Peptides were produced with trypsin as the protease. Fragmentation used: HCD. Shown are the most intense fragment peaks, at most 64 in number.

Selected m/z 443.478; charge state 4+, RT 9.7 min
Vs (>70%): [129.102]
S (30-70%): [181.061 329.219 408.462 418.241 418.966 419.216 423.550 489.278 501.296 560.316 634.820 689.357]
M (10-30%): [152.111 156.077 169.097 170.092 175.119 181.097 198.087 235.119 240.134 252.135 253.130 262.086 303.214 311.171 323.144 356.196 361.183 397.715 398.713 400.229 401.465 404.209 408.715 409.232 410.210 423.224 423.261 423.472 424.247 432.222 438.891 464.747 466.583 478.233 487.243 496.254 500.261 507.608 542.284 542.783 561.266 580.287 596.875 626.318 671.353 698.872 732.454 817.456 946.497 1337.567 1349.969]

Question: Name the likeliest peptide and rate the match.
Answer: NM[+15.9949]LKGQHEKEAADRK (0.99)

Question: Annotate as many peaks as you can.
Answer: 303.214 (y2), 152.111 (y2^2+), 418.241 (y3), 489.278 (y4), 560.316 (y5), 689.357 (y6), 817.456 (y7), 409.232 (y7^2+), 946.497 (y8), 542.284 (y9^2+), 634.820 (y11^2+), 423.550 (y11^3+), 698.872 (y12^2+), 262.086 (b2), 252.135 (b4^2+), 129.102 (y1-H2O), 400.229 (y3-H2O), 671.353 (y6-H2O), 464.747 (y8-H2O^2+), 198.087 (b2-CH4SO), 311.171 (b3-CH4SO), 323.144 (int(GQH)), 542.783 (y9^2+ isotope)

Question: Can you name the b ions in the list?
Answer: b2 and b4.

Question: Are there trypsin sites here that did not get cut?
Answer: 3 altogether: after K4, K9 and R14.

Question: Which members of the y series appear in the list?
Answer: y2, y3, y4, y5, y6, y7, y8, y9, y11 and y12.

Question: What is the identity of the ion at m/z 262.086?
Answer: The ion b2 accounts for m/z 262.086: the first 2 residues (NM), charge 1+.